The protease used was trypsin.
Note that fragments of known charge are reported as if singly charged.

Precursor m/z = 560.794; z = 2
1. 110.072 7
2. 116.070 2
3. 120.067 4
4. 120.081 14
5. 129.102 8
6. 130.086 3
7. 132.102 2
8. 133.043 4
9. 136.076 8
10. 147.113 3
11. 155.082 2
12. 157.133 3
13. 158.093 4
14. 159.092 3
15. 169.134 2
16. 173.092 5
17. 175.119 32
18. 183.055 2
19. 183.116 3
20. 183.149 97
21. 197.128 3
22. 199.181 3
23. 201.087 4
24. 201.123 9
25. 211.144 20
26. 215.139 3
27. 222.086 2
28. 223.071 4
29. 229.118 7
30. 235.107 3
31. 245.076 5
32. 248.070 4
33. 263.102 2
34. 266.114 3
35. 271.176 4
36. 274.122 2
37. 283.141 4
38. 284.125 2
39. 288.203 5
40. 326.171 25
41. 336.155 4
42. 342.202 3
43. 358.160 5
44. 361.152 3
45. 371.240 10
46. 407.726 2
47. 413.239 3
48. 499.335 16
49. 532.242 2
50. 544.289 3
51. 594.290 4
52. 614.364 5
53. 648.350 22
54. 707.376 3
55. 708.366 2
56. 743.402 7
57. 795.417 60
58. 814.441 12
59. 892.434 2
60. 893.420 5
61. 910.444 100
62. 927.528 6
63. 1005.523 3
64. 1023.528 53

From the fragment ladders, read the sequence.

The precursor ion (m/z 560.794, charge 2+) has a neutral mass of 1119.573 Da.

y ladder as read from the C-terminus, with water plus a proton (19.018) as the base:
y1 175.119: +156.101 = R
y2 288.203: +113.084 = L/I
y? 648.350: +360.147 = residues left unassigned
y? 795.417: +147.067 = F
y? 910.444: +115.027 = D
y? 1023.528: +113.084 = L/I
Remaining mass between the last y ion and MH+: 97.05 = P

In the b series, reading runs from the N-terminus and begins at a proton (1.007):
b2 211.144: +210.137 = a gap that may be L/I + P (this step gives no order)
b3 326.171: +115.027 = D

Putting the steps together: PLDF{360.147}LR. This is not a full sequence. I and L are not distinguished.

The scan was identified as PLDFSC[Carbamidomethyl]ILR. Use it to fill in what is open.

Gap 360.147 -> SC[Carbamidomethyl]I (360.147)
The whole peptide comes to 1119.575 Da, against 1119.573 measured.

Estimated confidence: firm, 99%
Peak annotations: {"175.12": "y(1)", "288.20": "y(2)", "648.35": "y(5)", "795.42": "y(6)", "910.44": "y(7)", "1023.53": "y(8)", "211.14": "b(2)", "326.17": "b(3)", "158.09": "y(1)-NH3", "271.18": "y(2)-NH3", "544.29": "y(4)-NH3", "892.43": "y(7)-H2O", "893.42": "y(7)-NH3", "1005.52": "y(8)-H2O", "183.15": "a(2)", "201.12": "LD-CO internal", "229.12": "LD internal", "235.11": "FS internal", "248.07": "SC[Carbamidomethyl] internal", "263.10": "DF internal", "274.12": "C[Carbamidomethyl]I internal", "361.15": "SC[Carbamidomethyl]I internal", "120.08": "imm F", "133.04": "imm C(cam)"}